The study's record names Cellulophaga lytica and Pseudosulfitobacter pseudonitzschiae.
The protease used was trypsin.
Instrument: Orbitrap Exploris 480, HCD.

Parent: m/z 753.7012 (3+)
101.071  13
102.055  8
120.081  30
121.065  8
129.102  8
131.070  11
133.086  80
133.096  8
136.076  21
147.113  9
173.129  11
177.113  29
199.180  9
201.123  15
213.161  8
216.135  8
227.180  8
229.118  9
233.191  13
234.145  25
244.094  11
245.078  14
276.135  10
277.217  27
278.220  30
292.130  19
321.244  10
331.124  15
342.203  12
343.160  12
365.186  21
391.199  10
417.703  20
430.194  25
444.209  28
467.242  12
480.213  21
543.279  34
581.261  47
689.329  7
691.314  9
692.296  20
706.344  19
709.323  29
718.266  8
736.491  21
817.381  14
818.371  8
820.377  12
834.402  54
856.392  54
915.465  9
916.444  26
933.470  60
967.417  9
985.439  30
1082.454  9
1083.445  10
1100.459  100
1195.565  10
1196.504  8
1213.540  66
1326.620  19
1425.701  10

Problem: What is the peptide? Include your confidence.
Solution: ISNEVYQVLLDEFQTDMSK, 99%

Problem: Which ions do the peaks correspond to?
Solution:
ion	m/z
immonium Q	101.071
immonium E	102.055
immonium F	120.081
y1-H2O	129.102
immonium Y	136.076
y1	147.113
a2	173.129
b2	201.123
internal-VL	213.161
y2-H2O	216.135
internal-EV	229.118
y2	234.145
internal-NE	244.094
internal-DE	245.078
internal-FQ	276.135
internal-YQ	292.130
internal-SNE	331.124
internal-LLD	342.203
internal-NEV	343.160
y3	365.186
internal-VYQ	391.199
internal-SNEV	430.194
b4	444.209
y4	480.213
b5	543.279
y5	581.261
y6-H2O	691.314
y6-NH3	692.296
b6	706.344
y6	709.323
b7-NH3	817.381
b7	834.402
y7	856.392
b8-H2O	915.465
b8-NH3	916.444
b8	933.470
y8-H2O	967.417
y8	985.439
y9-H2O	1082.454
y9-NH3	1083.445
y9	1100.459
y10-NH3	1196.504
y10	1213.540
y11	1326.620
y12	1425.701

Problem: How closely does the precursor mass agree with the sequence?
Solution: Computed m/z 753.6998, giving +1.8 ppm error.

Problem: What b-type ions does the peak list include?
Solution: b2, b4, b5, b6, b7 and b8.

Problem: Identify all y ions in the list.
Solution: y1, y2, y3, y4, y5, y6, y7, y8, y9, y10, y11 and y12.

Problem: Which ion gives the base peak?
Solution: The peak at m/z 1100.459 is y9: the last 9 residues (DEFQTDMSK), charge 1+.